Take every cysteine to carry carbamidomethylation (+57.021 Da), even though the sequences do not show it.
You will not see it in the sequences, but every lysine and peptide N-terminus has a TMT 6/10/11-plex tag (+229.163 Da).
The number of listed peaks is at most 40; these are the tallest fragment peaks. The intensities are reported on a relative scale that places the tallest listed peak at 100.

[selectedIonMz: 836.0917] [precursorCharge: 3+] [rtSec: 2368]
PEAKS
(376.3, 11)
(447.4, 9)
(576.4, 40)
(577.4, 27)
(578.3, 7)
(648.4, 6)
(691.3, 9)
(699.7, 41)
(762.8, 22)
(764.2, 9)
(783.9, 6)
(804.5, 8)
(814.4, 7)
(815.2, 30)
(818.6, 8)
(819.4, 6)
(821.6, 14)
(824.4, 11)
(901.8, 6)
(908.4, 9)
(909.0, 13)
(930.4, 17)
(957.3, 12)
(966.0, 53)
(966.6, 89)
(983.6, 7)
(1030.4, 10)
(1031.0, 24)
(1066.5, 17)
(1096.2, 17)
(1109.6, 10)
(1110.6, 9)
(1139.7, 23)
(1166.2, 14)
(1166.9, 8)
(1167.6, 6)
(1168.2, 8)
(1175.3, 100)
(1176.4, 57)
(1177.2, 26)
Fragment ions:
- 376.3: y1 +K
- 447.4: y2 +A
- 576.4: y3 +E
- 691.3: y4 +D
- 983.6: y6 +YE
- 699.7: y8++ +GK
- 764.2: y9++ +E
- 814.4: y10++ +T
- 901.8: y12++ +SS
- 930.4: y13++ +G
- 648.4: b4
- 1109.6: b9
- 762.8: b11++ +GK
- 908.4: b13++ +YE
- 966.0: b14++ or y14++
- 1030.4: y15++ or b15++
Best candidate: SMEAGSSTEGKYEDEAK
ID confidence: high
PTMs: only the fixed ones
Molecular formula: C97[13C]12H175N22[15N]3O39S
Precursor error: +0.8 ppm
Bond coverage: 10 of 16
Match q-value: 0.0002
From protein: Solute carrier family 23 member 2 (SLC23A2, Q9UGH3)
Measured neutral mass: 2505.253 Da

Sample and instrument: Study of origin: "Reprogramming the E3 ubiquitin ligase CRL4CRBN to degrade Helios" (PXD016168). The sample is from Homo sapiens. The sample: run type: fraction series; strain: Jurkat; material: cells; health: T-cell acute lymphoblastic leukemia cell line; time: 4 hours; tmt channels: vehicle (DMSO) x3, ALV1 1 µM, ALV2 1 µM; fraction: 16. Digest: trypsin. The mass spectrometer used was Orbitrap Fusion Lumos, with CID as the fragmentation method. Fragments were measured at unit resolution, so match them within 0.5 m/z.